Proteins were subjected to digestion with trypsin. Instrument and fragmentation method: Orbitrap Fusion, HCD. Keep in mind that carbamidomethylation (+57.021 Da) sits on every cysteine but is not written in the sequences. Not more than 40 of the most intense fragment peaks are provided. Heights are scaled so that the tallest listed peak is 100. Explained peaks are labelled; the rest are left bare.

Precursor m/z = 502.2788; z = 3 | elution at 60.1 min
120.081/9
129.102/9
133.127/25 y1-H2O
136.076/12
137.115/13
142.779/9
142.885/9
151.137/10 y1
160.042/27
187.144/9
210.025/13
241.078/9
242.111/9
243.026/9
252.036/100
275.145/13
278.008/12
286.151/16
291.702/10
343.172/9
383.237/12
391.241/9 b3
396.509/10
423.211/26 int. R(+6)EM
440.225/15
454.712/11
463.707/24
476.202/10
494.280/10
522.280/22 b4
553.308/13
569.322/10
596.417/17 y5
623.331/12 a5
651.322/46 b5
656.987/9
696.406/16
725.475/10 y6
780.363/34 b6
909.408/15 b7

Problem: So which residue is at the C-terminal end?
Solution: Lysine [K].

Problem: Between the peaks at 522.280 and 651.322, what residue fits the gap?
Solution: The interval measures 129.042 and matches glutamate (E), residue mass 129.043.

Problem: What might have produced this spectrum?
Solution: VR(+6)EMEEEAEK(+4)LK(+4)
Reliability: very strong, 99%

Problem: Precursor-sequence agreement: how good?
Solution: The mass error is -0.3 ppm, as the calculated m/z is 502.2789.

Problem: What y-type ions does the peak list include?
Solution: y1, y5 and y6.

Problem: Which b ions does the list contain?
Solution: b3, b4, b5, b6 and b7.

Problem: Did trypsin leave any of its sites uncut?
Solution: None present.